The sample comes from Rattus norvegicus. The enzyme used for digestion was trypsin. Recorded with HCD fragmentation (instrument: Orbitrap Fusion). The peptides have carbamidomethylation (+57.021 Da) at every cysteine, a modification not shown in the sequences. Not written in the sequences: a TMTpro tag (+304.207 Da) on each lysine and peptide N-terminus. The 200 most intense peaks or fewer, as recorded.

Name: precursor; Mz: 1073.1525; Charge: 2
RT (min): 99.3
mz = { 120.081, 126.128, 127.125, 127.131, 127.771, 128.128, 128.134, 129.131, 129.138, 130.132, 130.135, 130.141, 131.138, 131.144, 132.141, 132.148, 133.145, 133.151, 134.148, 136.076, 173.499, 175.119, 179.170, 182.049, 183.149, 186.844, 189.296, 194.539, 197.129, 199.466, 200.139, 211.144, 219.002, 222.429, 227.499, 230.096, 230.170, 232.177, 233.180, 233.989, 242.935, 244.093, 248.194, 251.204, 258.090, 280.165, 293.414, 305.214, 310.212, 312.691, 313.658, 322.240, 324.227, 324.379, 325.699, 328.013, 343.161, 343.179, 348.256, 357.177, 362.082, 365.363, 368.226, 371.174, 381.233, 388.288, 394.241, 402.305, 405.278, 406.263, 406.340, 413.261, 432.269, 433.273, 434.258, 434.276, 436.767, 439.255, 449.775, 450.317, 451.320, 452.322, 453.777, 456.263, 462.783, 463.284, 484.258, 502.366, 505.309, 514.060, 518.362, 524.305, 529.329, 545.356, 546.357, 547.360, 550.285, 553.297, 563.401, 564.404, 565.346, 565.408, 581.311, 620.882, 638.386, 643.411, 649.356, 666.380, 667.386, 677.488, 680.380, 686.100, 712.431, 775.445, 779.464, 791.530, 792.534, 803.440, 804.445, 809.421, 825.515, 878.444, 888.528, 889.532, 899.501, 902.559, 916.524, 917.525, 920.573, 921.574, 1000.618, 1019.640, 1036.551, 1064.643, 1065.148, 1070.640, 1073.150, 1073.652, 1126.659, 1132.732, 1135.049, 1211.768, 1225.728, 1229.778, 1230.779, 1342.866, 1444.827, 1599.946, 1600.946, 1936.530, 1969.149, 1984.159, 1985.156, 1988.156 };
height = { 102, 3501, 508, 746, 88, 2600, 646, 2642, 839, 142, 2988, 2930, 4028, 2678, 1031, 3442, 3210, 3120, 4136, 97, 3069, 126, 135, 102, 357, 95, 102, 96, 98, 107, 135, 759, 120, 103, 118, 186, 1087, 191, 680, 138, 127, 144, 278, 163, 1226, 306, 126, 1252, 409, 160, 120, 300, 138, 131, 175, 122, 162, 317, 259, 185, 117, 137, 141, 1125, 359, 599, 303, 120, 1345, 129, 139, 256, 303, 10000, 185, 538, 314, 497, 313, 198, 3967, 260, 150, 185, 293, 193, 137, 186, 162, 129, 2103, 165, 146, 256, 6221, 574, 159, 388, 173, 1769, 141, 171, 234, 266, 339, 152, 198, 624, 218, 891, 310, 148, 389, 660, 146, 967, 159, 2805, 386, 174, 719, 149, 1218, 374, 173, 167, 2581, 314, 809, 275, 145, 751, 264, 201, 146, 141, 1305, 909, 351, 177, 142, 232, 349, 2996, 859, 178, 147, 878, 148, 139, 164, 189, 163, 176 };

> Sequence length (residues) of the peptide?
The peptide is 13 residues long.

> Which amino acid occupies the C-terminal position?
K, that is, lysine.

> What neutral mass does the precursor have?
It is 2144.290 Da, since (m/z − 1.00728) × 2 gives that value.

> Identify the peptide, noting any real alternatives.
  QLPCIPLVENLLK	almost certain

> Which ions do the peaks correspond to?
reporter 126.13, reporter 127.13, reporter 127.13, reporter 128.13, reporter 128.13, reporter 129.13, reporter 129.14, reporter 130.13, reporter 130.14, reporter 130.14, reporter 131.14, reporter 131.14, reporter 132.14, reporter 132.15, reporter 133.15, reporter 133.15, reporter 134.15, internal LP-28 183.15, internal LP 211.14, internal PC-28 230.10, internal EN 244.09, internal PC 258.09, cleaved tag 305.21, internal PLV 310.21, internal IPL 324.23, internal VEN 343.16, internal ENL 357.18, internal LPC 371.17, a1 405.28, b1 433.27, b1+i 434.28, internal PLVE 439.26, y1 451.32, y1+i 452.32, internal LPCI 484.26, a2 518.36, b2-17 529.33, b2 546.36, b2+i 547.36, internal PLVEN 553.30, y2 564.40, y2+i 565.41, internal PCIPL 581.31, b3 643.41, internal PLVENL 666.38, internal PLVENL+i 667.39, y3 677.49, internal PCIPLV 680.38, a4 775.45, y4 791.53, y4+i 792.53, b4 803.44, b4+i 804.45, a5 888.53, a5+i 889.53, b5-17 899.50, y5-18 902.56, b5 916.52, b5+i 917.53, y5 920.57, y5+i 921.57, y6 1019.64, prec-17^2 1064.64, prec-17^2+i 1065.15, prec^2 1073.15, prec^2+i 1073.65, b7 1126.66, y7 1132.73, y8-18 1211.77, b8 1225.73, y8 1229.78, y8+i 1230.78, y9 1342.87, y11 1599.95, y11+i 1600.95